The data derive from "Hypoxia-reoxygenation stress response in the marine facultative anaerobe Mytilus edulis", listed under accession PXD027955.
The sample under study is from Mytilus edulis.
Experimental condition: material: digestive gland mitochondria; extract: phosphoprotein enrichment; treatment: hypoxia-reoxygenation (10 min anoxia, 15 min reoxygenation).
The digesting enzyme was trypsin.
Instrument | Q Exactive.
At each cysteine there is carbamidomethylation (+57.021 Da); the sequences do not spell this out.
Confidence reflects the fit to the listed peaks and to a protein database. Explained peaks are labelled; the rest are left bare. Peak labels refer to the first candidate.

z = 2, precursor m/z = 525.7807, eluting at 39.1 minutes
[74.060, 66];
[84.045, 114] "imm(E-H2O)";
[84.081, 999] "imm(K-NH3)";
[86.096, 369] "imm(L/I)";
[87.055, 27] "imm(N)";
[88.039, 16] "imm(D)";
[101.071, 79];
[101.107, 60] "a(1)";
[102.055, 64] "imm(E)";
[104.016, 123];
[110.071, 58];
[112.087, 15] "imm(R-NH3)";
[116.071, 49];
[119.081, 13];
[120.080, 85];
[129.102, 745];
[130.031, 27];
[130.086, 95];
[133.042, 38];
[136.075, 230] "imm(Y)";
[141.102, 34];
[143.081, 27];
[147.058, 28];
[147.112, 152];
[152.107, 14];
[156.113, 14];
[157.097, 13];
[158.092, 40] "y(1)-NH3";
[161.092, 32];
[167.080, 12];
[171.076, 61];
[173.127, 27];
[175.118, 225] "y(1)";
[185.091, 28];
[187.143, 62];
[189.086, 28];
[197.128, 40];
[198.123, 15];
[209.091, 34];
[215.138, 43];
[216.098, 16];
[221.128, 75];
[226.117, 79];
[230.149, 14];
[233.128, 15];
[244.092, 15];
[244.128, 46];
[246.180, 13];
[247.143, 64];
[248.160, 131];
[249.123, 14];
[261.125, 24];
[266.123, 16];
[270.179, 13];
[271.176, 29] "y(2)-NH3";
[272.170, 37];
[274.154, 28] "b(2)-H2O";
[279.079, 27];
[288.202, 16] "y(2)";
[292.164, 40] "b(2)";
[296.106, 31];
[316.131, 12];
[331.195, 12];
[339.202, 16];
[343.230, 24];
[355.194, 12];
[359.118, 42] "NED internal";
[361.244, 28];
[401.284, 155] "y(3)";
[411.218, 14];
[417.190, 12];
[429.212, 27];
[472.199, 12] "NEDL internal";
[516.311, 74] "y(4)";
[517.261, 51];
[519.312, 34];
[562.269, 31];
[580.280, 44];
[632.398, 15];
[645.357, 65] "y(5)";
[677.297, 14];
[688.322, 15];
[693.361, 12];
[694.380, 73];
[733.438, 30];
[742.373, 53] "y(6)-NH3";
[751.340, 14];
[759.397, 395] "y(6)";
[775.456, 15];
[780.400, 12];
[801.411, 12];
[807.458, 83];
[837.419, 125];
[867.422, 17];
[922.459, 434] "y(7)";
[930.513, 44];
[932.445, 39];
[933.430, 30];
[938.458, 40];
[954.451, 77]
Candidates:
- KYNEDLLR (prob. 99%)
Modifications: none
Formula: C46H75N13O15
Monoisotopic mass: 1049.5506 Da
Mass error: -3.5 ppm
Explained intensity: 49%
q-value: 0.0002
Organism: Mytilus edulis
Observed mass: 1049.547 Da
Order not shown by the fragments: none